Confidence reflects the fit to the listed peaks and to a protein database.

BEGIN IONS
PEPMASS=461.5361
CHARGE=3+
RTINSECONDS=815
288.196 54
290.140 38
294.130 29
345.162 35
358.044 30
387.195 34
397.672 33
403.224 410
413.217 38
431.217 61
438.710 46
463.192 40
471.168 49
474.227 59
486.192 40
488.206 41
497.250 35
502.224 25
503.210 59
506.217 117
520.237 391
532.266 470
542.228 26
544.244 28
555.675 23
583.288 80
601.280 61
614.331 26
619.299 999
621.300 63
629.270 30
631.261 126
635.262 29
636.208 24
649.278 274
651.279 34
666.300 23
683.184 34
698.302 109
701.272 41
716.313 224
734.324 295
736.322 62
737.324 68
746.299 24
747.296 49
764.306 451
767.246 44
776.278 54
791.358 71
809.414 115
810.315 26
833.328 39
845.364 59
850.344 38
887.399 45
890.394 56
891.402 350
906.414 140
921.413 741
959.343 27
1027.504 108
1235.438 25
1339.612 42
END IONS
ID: KEFDEDSEDRL (0.99)
PTMs: none
Molecular formula: C57H87N15O25
Calculated monoisotopic mass: 1381.5998 Da
Cleavages seen: 6 of 10
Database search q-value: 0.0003
Species: Homo sapiens
Measured neutral mass: 1381.586 Da
Interpreted peaks: y2 288.196; b3-H2O 387.195; y3 403.224; internal SEDR 488.206; b4-H2O 502.224; b4-NH3 503.210; b4 520.237; y4 532.266; y5-H2O 601.280; y5 619.299; b5-H2O 631.261; b5 649.278; y6-H2O 716.313; y6 734.324; b6-H2O 746.299; b6 764.306; b7-H2O 833.328; y7-H2O 845.364

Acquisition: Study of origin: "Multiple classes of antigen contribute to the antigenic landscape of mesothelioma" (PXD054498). Taxon: Homo sapiens. Sample details: material: pleural effusion cells; clinical group: epithelioid malignant pleural mesothelioma; extract: HLA class I peptides (W6/32 immunoprecipitation). Measurement was carried out with no protease digestion. MS/MS acquired on Bruker Daltonics timsTOF series.